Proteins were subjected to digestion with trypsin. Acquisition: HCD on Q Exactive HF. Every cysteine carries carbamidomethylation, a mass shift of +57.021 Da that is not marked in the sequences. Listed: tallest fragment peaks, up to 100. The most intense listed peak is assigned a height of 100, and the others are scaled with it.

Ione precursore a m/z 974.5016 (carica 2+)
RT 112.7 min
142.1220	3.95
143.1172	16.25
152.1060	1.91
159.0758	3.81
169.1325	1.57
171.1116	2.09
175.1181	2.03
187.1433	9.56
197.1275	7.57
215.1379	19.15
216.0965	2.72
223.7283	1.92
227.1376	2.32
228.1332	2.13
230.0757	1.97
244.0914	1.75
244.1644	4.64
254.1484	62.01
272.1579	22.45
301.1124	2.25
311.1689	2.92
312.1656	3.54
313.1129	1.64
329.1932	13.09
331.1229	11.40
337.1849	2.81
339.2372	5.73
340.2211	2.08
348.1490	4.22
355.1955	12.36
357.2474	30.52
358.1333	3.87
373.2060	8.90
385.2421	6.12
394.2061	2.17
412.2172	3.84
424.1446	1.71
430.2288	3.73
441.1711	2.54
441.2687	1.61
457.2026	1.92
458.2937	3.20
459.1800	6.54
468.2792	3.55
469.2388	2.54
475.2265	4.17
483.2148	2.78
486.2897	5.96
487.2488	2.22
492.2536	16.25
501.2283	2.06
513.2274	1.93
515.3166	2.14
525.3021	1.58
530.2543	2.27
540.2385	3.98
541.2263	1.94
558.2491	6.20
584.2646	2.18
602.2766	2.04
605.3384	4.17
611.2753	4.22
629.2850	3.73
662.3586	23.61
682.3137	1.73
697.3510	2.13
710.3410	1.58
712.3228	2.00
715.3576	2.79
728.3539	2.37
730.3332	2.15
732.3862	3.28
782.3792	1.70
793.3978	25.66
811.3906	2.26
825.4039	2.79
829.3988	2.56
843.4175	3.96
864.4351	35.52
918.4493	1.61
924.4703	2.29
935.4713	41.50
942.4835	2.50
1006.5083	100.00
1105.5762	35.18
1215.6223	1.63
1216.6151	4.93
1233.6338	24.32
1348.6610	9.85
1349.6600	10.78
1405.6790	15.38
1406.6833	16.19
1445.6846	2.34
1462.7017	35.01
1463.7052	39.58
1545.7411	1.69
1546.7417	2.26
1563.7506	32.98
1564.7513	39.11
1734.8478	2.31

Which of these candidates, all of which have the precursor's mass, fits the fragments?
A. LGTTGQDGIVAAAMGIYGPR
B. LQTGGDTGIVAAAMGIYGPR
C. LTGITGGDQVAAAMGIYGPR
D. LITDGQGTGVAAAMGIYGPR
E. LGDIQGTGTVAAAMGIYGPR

Answer: C
Tally of matched b and y ions: 17 for A, 13 for B, 23 for C, 12 for D and 13 for E.

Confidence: very high
Peak labels: 143.1172 [internal-GI-CO], 159.0758 [internal-TG], 171.1116 [internal-GI], 175.1181 [y1], 187.1433 [a2], 197.1275 [b2-H2O], 215.1379 [b2], 216.0965 [internal-TGG], 228.1332 [internal-QV], 230.0757 [internal-GGD], 244.0914 [internal-DQ], 244.1644 [a3], 254.1484 [b3-H2O], 272.1579 [b3], 301.1124 [internal-GDQ], 312.1656 [y3-NH3], 329.1932 [y3], 331.1229 [internal-TGGD], 357.2474 [a4], 358.1333 [internal-GGDQ], 373.2060 [internal-TGIT], 385.2421 [b4], 458.2937 [a5], 468.2792 [b5-H2O], 475.2265 [y4-NH3], 486.2897 [b5], 492.2536 [y4], 525.3021 [b6-H2O], 605.3384 [y5], 662.3586 [y6], 697.3510 [b8-H2O], 715.3576 [b8], 782.3792 [y16++], 793.3978 [y7], 825.4039 [b9-H2O], 843.4175 [b9], 864.4351 [y8], 918.4493 [y9-NH3], 924.4703 [b10-H2O], 935.4713 [y9], 942.4835 [b10], 1006.5083 [y10], 1105.5762 [y11], 1216.6151 [y12-NH3], 1233.6338 [y12], 1348.6610 [y13], 1349.6600 [y13 isotope], 1405.6790 [y14], 1406.6833 [y14 isotope], 1445.6846 [y15-NH3], 1462.7017 [y15], 1463.7052 [y15 isotope], 1545.7411 [y16-H2O], 1546.7417 [y16-H2O isotope], 1563.7506 [y16], 1564.7513 [y16 isotope]